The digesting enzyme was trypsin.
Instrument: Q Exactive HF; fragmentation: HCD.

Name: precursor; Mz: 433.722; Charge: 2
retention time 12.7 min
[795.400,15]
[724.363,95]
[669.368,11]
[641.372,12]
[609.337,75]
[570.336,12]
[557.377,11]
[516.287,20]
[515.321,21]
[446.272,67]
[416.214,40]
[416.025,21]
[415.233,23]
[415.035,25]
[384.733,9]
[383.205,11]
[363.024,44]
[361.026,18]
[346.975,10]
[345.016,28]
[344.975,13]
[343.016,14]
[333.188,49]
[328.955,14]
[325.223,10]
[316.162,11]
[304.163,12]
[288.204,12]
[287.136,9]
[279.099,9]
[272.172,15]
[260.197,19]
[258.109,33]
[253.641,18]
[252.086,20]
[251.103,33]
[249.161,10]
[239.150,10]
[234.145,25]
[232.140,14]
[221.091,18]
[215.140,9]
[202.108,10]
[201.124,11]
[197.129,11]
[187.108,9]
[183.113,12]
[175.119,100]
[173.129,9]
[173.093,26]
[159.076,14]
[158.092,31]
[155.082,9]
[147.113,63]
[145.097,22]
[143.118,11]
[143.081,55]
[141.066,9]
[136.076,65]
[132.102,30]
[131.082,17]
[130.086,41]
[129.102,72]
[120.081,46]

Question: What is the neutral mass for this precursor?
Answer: M = (m/z − 1.00728) × 2 = 865.429 Da.

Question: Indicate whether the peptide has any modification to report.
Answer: No.

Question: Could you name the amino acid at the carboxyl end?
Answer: R (arginine).

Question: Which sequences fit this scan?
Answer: AADYLTGR
Match confidence: high

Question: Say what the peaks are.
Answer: 136.076: imm(Y), 143.081: b2, 158.092: y1-NH3, 175.119: y1, 232.140: y2, 258.109: b3, 316.162: y3-NH3, 333.188: y3, 446.272: y4, 609.337: y5, 724.363: y6, 795.400: y7